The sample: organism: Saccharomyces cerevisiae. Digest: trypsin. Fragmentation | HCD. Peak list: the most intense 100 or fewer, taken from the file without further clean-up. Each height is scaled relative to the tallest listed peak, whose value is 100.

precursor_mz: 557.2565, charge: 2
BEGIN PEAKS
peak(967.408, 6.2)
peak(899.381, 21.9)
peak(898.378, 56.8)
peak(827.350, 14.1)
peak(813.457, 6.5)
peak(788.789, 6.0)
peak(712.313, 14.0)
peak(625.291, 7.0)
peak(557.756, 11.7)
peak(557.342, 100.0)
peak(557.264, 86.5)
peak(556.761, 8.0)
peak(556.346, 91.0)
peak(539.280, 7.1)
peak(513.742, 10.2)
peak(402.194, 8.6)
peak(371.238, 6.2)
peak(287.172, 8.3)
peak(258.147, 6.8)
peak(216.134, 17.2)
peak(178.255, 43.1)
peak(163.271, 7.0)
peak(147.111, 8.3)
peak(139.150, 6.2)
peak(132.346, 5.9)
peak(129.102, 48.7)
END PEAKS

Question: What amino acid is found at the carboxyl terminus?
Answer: Lysine, i.e. K.

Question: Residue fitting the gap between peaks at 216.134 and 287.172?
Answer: That is a gap of 71.038, so it matches alanine (A) (residue mass 71.037).

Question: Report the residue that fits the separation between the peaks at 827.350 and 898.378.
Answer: The spacing of 71.028 matches alanine (A), whose residue mass is 71.037.

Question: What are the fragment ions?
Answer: y(1) +K (147.11) | y(5) (625.29) | y(6) +S (712.31) | y(7) +D (827.35) | y(8) +A (898.38) | y(9)++ +K (513.74) | b(2) +SK (216.13) | b(3) +A (287.17) | b(4) +D (402.19) | b(9) (967.41) | y(1)-H2O (129.10) | y(2)-H2O (258.15) | y(8) isotope (899.38)

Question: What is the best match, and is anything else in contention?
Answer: SKADSGYEEK
Confidence in the match: 99%

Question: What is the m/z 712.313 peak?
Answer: What appears at m/z 712.313 is y(6), namely the last 6 residues (SGYEEK), charge 1+.

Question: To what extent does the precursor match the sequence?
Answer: The m/z should be 557.2566 in theory, so the error is -0.1 ppm.

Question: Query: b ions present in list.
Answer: b2, b3, b4 and b9.